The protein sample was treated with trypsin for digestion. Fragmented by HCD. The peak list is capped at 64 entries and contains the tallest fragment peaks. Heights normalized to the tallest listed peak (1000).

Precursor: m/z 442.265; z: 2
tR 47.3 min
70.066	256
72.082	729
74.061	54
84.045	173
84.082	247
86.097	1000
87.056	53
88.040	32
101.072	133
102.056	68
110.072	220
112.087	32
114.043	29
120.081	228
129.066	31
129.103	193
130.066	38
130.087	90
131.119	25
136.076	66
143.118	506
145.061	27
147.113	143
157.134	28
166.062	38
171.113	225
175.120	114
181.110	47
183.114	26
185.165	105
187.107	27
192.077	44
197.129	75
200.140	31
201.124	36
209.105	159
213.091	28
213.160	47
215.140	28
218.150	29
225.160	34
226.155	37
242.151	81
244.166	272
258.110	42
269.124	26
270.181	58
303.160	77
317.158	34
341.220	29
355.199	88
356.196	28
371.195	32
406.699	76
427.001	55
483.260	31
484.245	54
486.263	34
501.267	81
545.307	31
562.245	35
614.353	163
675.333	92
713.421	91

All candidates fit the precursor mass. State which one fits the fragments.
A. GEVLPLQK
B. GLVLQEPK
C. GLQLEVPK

GLVLQEPK, candidate B. Matched b and y ions: 1 for A, 7 for B and 4 for C.

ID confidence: near certain, 99%
Identified fragments:
- imm(L/I), 86.097
- imm(V), 72.082
- a2, 143.118
- y2, 244.166
- imm(P), 70.066
- imm(K-NH3), 84.082
- b2, 171.113
- y1-H2O, 129.103
- imm(E-H2O), 84.045
- y5, 614.353
- y1, 147.113
- imm(Q), 101.072
- int. LV-CO, 185.165
- y6, 713.421
- y1-NH3, 130.087
- y3-H2O, 355.199
- int. LQ, 242.151
- y4, 501.267
- imm(E), 102.056
- b3, 270.181
- y4-NH3, 484.245
- int. LV, 213.160
- int. QE, 258.110
- y2-H2O, 226.155
- int. LQE, 371.195
- y4-H2O, 483.260
- int. VLQ, 341.220